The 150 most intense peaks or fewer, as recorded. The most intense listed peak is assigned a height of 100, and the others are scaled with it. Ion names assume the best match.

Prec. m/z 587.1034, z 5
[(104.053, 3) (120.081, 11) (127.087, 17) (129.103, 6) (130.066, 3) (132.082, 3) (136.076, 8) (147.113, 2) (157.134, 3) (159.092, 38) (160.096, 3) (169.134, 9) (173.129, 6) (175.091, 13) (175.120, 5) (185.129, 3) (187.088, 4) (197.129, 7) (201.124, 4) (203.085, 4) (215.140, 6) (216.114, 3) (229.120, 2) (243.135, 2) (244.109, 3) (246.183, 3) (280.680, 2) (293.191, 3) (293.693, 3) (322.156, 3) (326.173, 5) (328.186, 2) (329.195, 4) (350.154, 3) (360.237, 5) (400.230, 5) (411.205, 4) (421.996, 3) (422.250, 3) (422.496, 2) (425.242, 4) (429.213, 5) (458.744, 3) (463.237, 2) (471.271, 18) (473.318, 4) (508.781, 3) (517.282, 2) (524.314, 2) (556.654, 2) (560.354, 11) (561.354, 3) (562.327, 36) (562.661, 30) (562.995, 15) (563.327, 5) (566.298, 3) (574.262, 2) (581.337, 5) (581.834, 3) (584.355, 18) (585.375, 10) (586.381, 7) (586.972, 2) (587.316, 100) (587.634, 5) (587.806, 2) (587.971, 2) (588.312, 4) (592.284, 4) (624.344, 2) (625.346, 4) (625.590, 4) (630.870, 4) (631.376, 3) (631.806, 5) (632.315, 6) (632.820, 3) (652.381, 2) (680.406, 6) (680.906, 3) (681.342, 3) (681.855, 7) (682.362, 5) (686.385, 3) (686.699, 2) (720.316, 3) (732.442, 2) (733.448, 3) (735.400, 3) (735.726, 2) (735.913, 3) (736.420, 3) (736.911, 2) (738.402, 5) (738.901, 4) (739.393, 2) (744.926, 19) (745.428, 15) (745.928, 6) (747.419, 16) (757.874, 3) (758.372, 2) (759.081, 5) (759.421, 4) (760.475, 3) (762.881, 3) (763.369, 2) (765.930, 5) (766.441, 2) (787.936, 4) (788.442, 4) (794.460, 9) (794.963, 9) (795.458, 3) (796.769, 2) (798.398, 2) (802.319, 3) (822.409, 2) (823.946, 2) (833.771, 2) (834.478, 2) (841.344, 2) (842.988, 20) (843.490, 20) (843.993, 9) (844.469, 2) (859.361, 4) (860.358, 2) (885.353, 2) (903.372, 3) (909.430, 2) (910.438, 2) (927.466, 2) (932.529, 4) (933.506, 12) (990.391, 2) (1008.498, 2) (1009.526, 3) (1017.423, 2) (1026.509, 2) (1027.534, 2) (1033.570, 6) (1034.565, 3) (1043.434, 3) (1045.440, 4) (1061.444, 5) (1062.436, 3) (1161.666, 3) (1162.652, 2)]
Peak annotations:
immonium W: 159.092
y16+++: 562.327
y16+++ isotope: 562.661
y16++ isotope: 843.490
y16++: 842.988
y14++: 744.926
y14++ isotope: 745.428
y16+++ 2nd isotope: 562.995
a2: 175.091
immonium F: 120.081
y5: 560.354
PV-CO internal: 169.134
y15++: 794.460
y16++ 2nd isotope: 843.993
y15++ isotope: 794.963
PV internal: 197.129
y10: 1033.570
y14++ 2nd isotope: 745.928
y13++: 680.406
SI-CO internal: 173.129
y11++: 581.337
PVE internal: 326.173
b10: 1061.444
y1: 175.120
y16+++ 3rd isotope: 563.327
y3: 360.237
b2: 203.085
PVEV internal: 425.242
y12++: 630.870
SI internal: 201.124
y9: 932.529
y4: 473.318
y15++ 2nd isotope: 795.458
GW internal: 244.109
y13++ isotope: 680.906
y10 isotope: 1034.565
y11++ isotope: 581.834
y5 isotope: 561.354
y14-H2O++: 735.913
b7: 802.319
y10-NH3++: 508.781
y12++ isotope: 631.376
b10-H2O: 1043.434
immonium W isotope: 160.096
y11: 1161.666
y7: 760.475
y14-H2O++ isotope: 736.420
GW-CO internal: 216.114
immonium M: 104.053
b8: 903.372
PVEVV internal: 524.314
VE internal: 229.120
y16-NH3++: 834.478
y5++: 280.680
y10++: 517.282
b8-H2O: 885.353
VEV internal: 328.186
Best match: AMEAHFDTTGWPVEVVKTGDSISIGKR 0.99
Modified residues: none
Chemical formula: C129H203N35O41S
Monoisotopic mass: 2930.4596 Da
Mass error: +7.1 ppm
Share of listed intensity explained: 47%
Bonds covered: 17 of 26
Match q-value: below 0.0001
Source protein: Rubredoxin-oxygen oxidoreductase (roO, Q726B7)

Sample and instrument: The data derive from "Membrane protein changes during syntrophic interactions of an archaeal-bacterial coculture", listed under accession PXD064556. The study covers Nitratidesulfovibrio vulgaris str. Hildenborough and Methanococcus maripaludis S2. The sample: material: whole cells; medium: CCMA medium, anaerobic, 37 °C; time: stationary phase. Proteolytic enzyme: trypsin. The instrument in this experiment was Orbitrap Exploris 480; ions were fragmented by HCD.